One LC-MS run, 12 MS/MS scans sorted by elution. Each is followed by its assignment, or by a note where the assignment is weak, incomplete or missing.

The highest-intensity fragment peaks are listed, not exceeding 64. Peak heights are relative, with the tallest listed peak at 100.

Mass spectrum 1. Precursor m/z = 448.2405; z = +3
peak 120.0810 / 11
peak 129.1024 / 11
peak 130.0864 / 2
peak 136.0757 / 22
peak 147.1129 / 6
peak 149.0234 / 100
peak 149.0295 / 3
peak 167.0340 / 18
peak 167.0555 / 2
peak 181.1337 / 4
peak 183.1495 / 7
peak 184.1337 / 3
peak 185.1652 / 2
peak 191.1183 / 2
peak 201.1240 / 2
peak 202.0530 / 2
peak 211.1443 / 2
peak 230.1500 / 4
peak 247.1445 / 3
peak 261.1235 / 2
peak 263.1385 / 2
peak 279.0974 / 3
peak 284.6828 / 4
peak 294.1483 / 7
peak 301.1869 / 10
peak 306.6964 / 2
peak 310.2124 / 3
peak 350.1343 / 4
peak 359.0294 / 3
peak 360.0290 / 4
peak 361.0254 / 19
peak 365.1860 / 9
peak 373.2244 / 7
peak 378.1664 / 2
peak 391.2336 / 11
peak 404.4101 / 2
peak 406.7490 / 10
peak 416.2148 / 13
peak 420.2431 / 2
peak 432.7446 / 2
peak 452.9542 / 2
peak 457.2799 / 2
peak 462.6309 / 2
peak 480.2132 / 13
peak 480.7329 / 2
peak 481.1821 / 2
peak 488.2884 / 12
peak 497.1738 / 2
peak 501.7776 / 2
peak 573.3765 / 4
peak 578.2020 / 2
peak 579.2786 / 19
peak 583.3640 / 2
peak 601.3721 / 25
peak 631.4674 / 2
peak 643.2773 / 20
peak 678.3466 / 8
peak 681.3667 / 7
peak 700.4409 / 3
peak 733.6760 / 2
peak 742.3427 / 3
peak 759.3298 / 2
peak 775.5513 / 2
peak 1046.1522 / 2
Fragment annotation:
y1-H2O 129.1024
y1-NH3 130.0864
Y immonium 136.0757
y1 147.1129
b2-NH3 211.1443
y2-CH4SO 230.1500
y2 294.1483
b5++ 301.1869
int PLV 310.2124
int YDA 350.1343
y3 365.1860
b3-H2O 373.2244
int VYD 378.1664
b3 391.2336
y4-CH4SO 416.2148
y4 480.2132
b4 488.2884
int YDAM[+15.9949] 497.1738
a5 573.3765
y5-CH4SO 579.2786
b5-H2O 583.3640
b5 601.3721
y5 643.2773
y6-CH4SO 678.3466
b6 700.4409
y6 742.3427
Best match: KVYPLVYDAM[+15.9949]K
Confidence: high, 99%
Formula: C63H99N13O17S
Matched intensity: 48%
Observed mass: 1341.700 Da

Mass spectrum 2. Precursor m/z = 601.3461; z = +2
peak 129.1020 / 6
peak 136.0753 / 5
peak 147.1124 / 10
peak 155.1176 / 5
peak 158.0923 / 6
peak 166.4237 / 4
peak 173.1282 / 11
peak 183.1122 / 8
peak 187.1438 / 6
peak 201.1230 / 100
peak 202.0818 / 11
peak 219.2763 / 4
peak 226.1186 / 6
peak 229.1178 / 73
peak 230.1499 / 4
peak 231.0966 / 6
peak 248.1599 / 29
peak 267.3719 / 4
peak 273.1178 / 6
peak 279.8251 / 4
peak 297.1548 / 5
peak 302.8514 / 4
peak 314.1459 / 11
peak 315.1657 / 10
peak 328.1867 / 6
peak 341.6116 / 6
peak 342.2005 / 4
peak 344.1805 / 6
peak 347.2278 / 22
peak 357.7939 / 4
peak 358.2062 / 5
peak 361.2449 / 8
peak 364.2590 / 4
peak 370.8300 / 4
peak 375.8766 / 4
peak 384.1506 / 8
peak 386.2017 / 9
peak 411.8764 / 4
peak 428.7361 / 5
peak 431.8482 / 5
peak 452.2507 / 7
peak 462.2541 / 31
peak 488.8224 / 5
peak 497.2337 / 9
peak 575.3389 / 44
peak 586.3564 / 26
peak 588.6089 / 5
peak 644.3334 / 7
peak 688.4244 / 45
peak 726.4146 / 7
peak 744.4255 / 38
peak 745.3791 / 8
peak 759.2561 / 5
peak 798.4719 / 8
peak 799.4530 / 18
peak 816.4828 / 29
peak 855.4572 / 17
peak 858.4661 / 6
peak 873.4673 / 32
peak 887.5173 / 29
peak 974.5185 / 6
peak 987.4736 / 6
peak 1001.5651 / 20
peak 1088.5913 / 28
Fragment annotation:
y1-H2O 129.1020
y1 147.1124
a2 173.1282
b2-H2O 183.1122
b2 201.1230
int SN 202.0818
int ID 229.1178
y2-H2O 230.1499
y2 248.1599
int SNA 273.1178
b3-H2O 297.1548
int NAQ 314.1459
b3 315.1657
int IDV 328.1867
int IID 342.2005
y3 347.2278
a4 358.2062
b4 386.2017
y4 462.2541
b5-NH3 497.2337
y5 575.3389
y6 688.4244
y7-H2O 798.4719
y7-NH3 799.4530
y7 816.4828
b8 855.4572
y8 887.5173
y9 1001.5651
y10 1088.5913
Best match: LSNAQIIDVTK
Confidence: high, 99%
Formula: C52H92N14O18
Matched intensity: 69%
Observed mass: 1200.678 Da
Apparently also in the isolation window: TELITAPDSVR, charge 2, m/z 601.33; its peaks: b2 231.0966, b3 344.1805, y6 644.3334, y7 745.3791, y8 858.4661

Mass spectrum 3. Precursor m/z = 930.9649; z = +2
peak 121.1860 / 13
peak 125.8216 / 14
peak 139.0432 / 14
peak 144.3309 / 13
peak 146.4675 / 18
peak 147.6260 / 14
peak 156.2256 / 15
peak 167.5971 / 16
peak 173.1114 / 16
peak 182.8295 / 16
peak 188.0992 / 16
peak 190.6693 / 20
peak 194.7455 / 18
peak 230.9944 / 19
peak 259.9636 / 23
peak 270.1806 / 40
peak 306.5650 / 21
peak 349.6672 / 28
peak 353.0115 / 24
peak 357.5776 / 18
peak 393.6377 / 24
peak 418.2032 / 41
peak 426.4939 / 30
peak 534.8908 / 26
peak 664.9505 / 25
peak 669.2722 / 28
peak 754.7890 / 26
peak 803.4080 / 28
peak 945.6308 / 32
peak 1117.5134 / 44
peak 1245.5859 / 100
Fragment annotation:
b3 270.1806
y4 418.2032
y9 803.4080
y12 1117.5134
y14 1245.5859
Best match: VAVFAQGANAEAATAAGADR
Confidence: fairly high, 90%
Formula: C78H125N25O28
Matched intensity: 32%
Observed mass: 1859.915 Da

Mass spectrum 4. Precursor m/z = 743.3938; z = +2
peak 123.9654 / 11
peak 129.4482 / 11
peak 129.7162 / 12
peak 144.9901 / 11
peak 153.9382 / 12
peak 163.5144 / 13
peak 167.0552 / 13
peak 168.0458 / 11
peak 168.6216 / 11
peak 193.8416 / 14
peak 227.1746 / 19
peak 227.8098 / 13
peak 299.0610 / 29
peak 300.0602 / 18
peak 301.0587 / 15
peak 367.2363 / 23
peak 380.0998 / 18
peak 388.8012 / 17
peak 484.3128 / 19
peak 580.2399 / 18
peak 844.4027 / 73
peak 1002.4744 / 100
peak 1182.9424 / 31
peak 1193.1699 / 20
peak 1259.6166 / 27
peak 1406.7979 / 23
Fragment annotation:
b2 227.1746
b4-H2O 367.2363
b5 484.3128
y8 844.4027
y10 1002.4744
y13 1259.6166
Best match: LLSAVSAPEADEVGK
Confidence: low, 60%
Observed mass: 1484.773 Da

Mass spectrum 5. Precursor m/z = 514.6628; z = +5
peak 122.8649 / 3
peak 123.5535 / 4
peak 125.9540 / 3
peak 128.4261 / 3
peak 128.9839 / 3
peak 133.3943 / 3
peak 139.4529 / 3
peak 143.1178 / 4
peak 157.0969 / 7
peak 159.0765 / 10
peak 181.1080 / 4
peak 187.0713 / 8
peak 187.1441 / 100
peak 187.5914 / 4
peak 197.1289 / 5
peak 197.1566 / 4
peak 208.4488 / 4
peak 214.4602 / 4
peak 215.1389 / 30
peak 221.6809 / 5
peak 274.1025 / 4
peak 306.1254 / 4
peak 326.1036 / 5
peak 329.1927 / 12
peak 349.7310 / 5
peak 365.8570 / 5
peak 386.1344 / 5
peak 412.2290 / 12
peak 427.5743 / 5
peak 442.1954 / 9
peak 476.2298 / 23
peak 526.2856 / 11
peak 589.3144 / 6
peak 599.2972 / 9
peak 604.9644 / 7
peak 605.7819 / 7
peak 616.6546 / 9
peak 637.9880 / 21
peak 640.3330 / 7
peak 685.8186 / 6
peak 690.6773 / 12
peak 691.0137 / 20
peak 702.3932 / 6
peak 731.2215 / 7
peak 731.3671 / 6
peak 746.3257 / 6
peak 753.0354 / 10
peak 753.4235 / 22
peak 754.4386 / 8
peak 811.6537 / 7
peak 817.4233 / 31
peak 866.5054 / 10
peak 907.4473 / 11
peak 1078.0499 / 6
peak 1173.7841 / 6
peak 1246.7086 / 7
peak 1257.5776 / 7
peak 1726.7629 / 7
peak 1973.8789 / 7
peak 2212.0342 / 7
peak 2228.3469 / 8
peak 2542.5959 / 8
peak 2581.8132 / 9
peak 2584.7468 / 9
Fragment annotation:
int VG 157.0969
int SA 159.0765
int GE 187.0713
a2 187.1441
b2-H2O 197.1289
b2 215.1389
int GES 274.1025
y3 329.1927
y4-CH4SO 412.2290
y4 476.2298
y5 589.3144
y16+++ 604.9644
y17+++ 637.9880
b7-H2O 640.3330
y19+++ 690.6773
y19+++ 13C 691.0137
y6 702.3932
y7-CH4SO 753.4235
y7 817.4233
y8-CH4SO 866.5054
Best match: TLVGESAVGDHHEVAHIDLIM[+15.9949]GPR
Confidence: fairly high, 90%
Formula: C110H177N33O36S
Matched intensity: 57%
Observed mass: 2568.278 Da

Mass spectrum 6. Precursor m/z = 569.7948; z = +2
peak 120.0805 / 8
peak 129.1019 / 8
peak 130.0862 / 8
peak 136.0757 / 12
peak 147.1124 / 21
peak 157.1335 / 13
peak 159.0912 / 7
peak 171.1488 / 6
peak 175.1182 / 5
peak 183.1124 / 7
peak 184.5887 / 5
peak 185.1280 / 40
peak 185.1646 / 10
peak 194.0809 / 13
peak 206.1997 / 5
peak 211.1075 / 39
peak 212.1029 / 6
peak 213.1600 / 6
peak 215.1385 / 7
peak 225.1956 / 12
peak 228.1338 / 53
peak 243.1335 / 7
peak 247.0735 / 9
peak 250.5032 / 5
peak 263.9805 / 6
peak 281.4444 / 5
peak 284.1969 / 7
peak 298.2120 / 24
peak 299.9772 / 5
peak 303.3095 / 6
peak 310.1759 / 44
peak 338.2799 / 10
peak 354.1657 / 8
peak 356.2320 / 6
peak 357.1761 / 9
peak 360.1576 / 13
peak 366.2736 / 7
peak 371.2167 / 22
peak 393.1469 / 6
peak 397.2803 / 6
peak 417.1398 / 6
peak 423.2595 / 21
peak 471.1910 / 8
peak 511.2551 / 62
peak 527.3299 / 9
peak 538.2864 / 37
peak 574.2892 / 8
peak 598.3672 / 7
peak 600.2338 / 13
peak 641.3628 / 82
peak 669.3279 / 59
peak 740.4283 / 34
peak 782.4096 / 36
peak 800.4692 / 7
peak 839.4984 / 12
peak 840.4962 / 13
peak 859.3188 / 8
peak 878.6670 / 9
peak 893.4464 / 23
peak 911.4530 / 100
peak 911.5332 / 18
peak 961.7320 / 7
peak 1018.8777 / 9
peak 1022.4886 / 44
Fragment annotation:
y1-H2O 129.1019
y1-NH3 130.0862
Y immonium 136.0757
y1 147.1124
b2-NH3 211.1075
int EL-CO 215.1385
b2 228.1338
int EL 243.1335
int MD 247.0735
y2 310.1759
b3 357.1761
int LMD 360.1576
y3 423.2595
y8-H2O++ 511.2551
y4 538.2864
y5 669.3279
y6 782.4096
y7-H2O 893.4464
y7 911.4530
y8-NH3 1022.4886
Best match: VQELMDLYK
Confidence: high, 99%
Formula: C51H83N11O16S
Matched intensity: 54%
Observed mass: 1137.575 Da
Apparently also in the isolation window: LALVVPGSGPVK, charge 2, m/z 568.86; its peaks: b2 185.1280, b3 298.2120, b4 397.2803, y7 641.3628, y8 740.4283, y9 839.4984

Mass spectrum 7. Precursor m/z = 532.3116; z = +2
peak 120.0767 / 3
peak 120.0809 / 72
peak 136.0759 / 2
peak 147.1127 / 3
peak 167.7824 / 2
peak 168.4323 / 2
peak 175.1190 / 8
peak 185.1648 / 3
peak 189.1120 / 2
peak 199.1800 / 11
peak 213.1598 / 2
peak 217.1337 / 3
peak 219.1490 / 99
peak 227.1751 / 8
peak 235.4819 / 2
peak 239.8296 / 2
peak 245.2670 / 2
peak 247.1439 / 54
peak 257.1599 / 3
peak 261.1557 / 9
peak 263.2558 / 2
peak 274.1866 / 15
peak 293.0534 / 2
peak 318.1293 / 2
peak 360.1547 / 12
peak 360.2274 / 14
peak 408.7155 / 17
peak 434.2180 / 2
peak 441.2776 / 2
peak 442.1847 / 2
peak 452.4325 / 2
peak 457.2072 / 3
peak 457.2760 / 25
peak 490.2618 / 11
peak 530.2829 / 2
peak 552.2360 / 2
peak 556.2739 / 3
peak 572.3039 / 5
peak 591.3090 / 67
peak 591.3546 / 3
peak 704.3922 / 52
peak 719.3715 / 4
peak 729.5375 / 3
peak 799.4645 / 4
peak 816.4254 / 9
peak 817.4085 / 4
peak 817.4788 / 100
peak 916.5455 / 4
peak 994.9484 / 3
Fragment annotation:
F immonium 120.0809
y1 175.1190
int VL-CO 185.1648
int LI-CO 199.1800
int VL 213.1598
a2 219.1490
int LI 227.1751
b2 247.1439
y2-NH3 257.1599
y2 274.1866
int TSE 318.1293
b3 360.2274
y4 490.2618
y5 591.3090
y6 704.3922
y7-H2O 799.4645
y7 817.4788
y8 916.5455
Best match: FVLITSEVR
Confidence: high, 99%
Formula: C49H82N12O14
Matched intensity: 79%
Observed mass: 1062.609 Da

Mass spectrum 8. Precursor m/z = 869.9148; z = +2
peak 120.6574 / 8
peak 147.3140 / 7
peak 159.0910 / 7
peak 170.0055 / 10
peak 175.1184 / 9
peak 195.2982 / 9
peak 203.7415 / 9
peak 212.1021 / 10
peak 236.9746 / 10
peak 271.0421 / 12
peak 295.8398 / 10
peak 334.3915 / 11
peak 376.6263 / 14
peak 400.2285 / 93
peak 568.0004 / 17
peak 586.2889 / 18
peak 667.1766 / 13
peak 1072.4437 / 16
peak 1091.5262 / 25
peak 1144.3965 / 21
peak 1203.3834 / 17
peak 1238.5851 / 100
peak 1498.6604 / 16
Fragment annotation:
W immonium 159.0910
y1 175.1184
y3 400.2285
y5 586.2889
y9 1091.5262
y10 1238.5851
Best match: GDGATVFGYWVADPQR
Confidence: fairly high, 90%
Formula: C79H111N21O24
Matched intensity: 55%
Observed mass: 1737.815 Da

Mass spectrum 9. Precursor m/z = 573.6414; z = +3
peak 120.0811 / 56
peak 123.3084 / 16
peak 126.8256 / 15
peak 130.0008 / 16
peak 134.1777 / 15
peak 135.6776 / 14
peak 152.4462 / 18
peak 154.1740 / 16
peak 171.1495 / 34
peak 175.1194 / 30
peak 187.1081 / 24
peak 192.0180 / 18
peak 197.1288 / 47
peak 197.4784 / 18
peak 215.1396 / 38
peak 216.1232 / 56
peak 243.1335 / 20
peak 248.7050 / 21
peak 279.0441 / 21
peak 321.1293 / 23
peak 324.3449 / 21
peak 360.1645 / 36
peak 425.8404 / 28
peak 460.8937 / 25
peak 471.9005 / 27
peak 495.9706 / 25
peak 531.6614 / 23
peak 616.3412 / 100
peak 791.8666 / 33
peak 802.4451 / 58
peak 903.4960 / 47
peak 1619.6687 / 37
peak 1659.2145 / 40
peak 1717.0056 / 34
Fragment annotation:
F immonium 120.0811
y1 175.1194
a2 215.1396
b2 243.1335
y5 616.3412
y7 802.4451
y8 903.4960
Best match: EINQAFITSVQELAR
Confidence: fairly high, 90%
Formula: C75H123N21O25
Matched intensity: 33%
Observed mass: 1717.902 Da

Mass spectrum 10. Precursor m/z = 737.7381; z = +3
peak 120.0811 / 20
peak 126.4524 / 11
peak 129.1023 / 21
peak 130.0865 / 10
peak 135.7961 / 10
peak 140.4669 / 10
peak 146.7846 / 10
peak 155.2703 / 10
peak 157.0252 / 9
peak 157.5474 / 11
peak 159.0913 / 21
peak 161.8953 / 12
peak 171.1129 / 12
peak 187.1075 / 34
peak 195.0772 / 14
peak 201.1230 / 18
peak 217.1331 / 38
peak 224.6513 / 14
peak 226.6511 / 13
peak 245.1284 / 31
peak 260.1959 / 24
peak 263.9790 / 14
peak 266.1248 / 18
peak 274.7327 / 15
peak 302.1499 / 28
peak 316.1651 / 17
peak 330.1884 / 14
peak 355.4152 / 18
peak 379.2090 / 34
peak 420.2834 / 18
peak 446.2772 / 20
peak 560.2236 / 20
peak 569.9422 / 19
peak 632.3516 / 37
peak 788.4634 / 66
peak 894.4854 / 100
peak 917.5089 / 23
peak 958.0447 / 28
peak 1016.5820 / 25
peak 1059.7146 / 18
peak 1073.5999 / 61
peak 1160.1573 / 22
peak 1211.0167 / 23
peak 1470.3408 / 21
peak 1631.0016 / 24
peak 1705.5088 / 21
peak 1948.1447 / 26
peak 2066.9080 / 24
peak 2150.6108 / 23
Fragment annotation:
F immonium 120.0811
y1-H2O 129.1023
y1-NH3 130.0865
W immonium 159.0913
int LS 201.1230
int PF-CO 217.1331
int PF 245.1284
y2 260.1959
b3 266.1248
int PFG 302.1499
int APF 316.1651
b4 379.2090
y3 446.2772
b7-H2O 632.3516
y7 788.4634
b9 894.4854
y8 917.5089
y9 1016.5820
y10 1073.5999
Best match: GAHLLSAPFPFGVEGTLAWLK
Confidence: fairly high, 90%
Formula: C107H159N25O26
Matched intensity: 54%
Observed mass: 2210.192 Da

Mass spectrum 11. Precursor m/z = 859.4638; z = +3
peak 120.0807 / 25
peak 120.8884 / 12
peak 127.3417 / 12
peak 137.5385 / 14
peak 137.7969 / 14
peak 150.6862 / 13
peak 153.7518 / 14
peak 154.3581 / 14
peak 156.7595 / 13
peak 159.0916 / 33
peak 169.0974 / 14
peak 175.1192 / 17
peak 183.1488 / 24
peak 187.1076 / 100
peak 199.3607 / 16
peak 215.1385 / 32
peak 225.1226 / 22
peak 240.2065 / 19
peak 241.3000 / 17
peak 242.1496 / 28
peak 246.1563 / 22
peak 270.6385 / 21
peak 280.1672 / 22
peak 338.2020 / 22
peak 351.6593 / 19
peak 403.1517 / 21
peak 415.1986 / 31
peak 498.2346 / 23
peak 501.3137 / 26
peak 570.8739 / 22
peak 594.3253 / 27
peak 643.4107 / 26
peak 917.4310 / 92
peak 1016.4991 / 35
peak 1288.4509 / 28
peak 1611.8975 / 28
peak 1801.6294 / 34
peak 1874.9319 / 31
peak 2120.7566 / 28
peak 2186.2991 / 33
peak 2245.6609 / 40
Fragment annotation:
F immonium 120.0807
y1 175.1192
b2 225.1226
y2 246.1563
b3 338.2020
y5 501.3137
b5 594.3253
y9 917.4310
y10 1016.4991
Best match: [-17.0265]-QLLQQVTPLPAAFGLVADDDAAIAR
Confidence: fairly high, 90%
Formula: C116H186N30O36
Matched intensity: 27%
Observed mass: 2575.370 Da

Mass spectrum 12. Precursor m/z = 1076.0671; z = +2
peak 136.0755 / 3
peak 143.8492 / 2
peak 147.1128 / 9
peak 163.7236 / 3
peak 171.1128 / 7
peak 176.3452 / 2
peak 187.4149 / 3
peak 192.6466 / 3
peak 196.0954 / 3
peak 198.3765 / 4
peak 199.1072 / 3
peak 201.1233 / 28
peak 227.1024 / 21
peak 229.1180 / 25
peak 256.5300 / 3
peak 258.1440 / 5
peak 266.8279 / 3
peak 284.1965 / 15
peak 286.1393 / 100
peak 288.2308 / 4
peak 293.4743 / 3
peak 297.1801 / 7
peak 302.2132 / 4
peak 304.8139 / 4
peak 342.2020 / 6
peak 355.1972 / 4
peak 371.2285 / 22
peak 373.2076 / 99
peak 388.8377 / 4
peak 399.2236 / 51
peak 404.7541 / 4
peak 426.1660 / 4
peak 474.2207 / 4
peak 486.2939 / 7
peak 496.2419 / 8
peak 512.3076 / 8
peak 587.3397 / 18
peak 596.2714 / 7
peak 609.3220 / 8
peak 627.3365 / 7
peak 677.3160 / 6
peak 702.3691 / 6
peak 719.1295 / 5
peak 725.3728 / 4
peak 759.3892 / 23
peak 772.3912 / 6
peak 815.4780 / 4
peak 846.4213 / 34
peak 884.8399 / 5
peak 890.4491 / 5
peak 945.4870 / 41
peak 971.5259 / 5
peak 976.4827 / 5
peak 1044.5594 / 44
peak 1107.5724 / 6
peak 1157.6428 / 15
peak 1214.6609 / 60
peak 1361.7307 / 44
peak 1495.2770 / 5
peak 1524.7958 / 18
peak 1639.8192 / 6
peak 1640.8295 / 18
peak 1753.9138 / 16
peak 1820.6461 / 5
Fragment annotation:
Y immonium 136.0755
y1 147.1128
int LG 171.1128
int PE-CO 199.1072
a2 201.1233
int PE 227.1024
b2 229.1180
a3 258.1440
int LGL 284.1965
b3 286.1393
int LLD 342.2020
y3-H2O 355.1972
a4 371.2285
y3 373.2076
b4 399.2236
int DYF 426.1660
y4 486.2939
b5 512.3076
y5 587.3397
b6-H2O 609.3220
b6 627.3365
y6 702.3691
y7 759.3892
b7-H2O 772.3912
y8 846.4213
y9 945.4870
b9-H2O 976.4827
y10 1044.5594
b10 1107.5724
y11 1157.6428
y12 1214.6609
y13 1361.7307
y14 1524.7958
y15 1639.8192
Best match: DLGLLDYFGLVVSGDTLPEK
Confidence: high, 99%
Formula: C99H155N21O32
Matched intensity: 83%
Observed mass: 2150.120 Da

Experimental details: Organism of origin: Candidatus Thiodictyon syntrophicum str. Cad16. The sample: strain: Cad16T; genome: GCA_002813775.1; material: cells from in situ dialysis bag culture; medium: autotrophic Pfennig's medium II; setting: Lake Cadagno chemocline, in situ. The protease here was trypsin. Instrument used: Q Exactive. Fragmentation used: HCD.